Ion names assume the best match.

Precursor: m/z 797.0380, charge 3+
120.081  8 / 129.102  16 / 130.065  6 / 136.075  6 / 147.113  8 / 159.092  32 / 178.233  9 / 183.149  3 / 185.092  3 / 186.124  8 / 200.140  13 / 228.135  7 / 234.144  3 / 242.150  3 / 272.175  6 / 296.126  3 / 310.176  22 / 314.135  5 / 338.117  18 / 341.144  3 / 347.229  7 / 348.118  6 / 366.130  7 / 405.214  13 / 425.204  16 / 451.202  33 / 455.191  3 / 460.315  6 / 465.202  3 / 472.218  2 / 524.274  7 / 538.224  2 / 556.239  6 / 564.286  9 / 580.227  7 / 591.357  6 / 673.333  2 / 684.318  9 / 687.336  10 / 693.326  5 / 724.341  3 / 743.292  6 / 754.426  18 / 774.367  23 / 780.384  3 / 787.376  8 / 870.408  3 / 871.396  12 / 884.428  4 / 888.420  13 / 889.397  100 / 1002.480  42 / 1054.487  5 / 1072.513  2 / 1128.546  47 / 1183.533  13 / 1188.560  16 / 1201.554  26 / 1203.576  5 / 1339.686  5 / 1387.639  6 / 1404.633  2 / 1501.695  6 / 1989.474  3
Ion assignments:
147.113: y1 +K
310.176: y2 +Y
425.204: y3 +D
524.274: y4 +V
687.336: y5 +Y
774.367: y6 +S
889.397: y7 +N[Deamidated]
1002.480: y8 +L
1188.560: y9 +W
1404.633: y11 +SE
1501.695: y12 +P
673.333: b6
787.376: b7 +N
888.420: b8 +T
1072.513: b10 +PS
1201.554: b11 +E
1387.639: b12 +W
129.102: y1-H2O
870.408: b8-H2O
871.396: b8-NH3
1054.487: b10-H2O
1183.533: b11-H2O
185.092: int PS
186.124: int GK
296.126: int PSE-H2O
314.135: int PSE
341.144: int PNE
348.118: int N[Deamidated]SY-H2O
366.130: int N[Deamidated]SY
455.191: int PNEN
465.202: int N[Deamidated]SYV
556.239: int PNENT
120.081: imm. F
136.075: imm. Y
159.092: imm. W
Candidate sequences: {"FGKPNENTPSEWLN[Deamidated]SYVDYK": 0.99}
Mods: deamidation on N14
Molecular formula: C109H153N25O36
Calculated monoisotopic mass: 2388.0910 Da
Precursor error: +0.5 ppm
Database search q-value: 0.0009
Protein match: H/ACA ribonucleoprotein complex subunit 4-like (LOC113492352, A0A7E5VBG0)
Residues: 403-422
Taxon: Trichoplusia ni
Precursor neutral mass: 2388.092 Da

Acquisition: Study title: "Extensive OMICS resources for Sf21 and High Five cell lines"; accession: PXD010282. The study's record names Spodoptera frugiperda and Trichoplusia ni. Sample conditions: strain: High Five; material: cells; extract: tryptic peptides, high pH reversed-phase prefractionated; method: MaxQuant Andromeda peak list, HCD FTMS. The digestion used trypsin. Peaks come from MaxQuant's processed lists, in which most multiply charged fragments are given as 1+.